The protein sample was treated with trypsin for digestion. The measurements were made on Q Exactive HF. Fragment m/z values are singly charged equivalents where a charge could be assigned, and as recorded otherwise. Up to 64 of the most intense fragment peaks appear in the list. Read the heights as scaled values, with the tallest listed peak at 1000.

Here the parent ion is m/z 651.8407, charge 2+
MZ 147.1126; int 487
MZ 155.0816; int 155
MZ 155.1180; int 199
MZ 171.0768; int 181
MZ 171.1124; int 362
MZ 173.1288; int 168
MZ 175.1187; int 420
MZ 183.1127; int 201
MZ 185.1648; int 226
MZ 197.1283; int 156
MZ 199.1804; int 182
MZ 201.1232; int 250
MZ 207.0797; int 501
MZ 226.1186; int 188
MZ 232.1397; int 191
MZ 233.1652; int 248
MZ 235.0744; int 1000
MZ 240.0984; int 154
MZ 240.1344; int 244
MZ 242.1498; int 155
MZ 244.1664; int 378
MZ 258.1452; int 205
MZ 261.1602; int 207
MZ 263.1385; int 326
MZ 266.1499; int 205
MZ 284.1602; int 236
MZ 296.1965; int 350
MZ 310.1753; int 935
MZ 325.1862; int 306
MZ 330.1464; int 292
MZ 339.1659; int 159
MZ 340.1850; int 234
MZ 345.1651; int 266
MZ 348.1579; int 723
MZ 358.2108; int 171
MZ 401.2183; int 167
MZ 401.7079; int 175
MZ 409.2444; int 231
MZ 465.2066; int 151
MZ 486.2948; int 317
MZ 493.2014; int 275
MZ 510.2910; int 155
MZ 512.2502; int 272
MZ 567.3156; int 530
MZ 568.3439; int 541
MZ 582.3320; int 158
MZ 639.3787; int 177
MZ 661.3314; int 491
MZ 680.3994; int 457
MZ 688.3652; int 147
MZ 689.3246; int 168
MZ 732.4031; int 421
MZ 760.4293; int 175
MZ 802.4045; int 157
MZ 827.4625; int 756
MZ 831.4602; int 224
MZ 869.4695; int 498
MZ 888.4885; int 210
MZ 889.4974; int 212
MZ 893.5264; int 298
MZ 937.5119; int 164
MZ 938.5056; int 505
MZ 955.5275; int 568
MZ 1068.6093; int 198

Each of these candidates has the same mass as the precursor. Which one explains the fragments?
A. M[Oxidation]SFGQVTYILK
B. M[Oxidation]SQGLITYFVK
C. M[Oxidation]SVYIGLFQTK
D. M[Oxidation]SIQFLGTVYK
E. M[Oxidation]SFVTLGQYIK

Candidate D.

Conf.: very strong
Assigned peaks: y1 (147.1126), b2-CH4SO (171.0768), a2 (207.0797), b2 (235.0744), int(GTV-H2O) (240.1344), int(GTV) (258.1452), y5++ (284.1602), y2 (310.1753), b3-H2O (330.1464), b3 (348.1579), y3 (409.2444), y4 (510.2910), y5 (567.3156), y6 (680.3994), y7 (827.4625), y8-H2O (937.5119), y8-NH3 (938.5056), y8 (955.5275), y9 (1068.6093)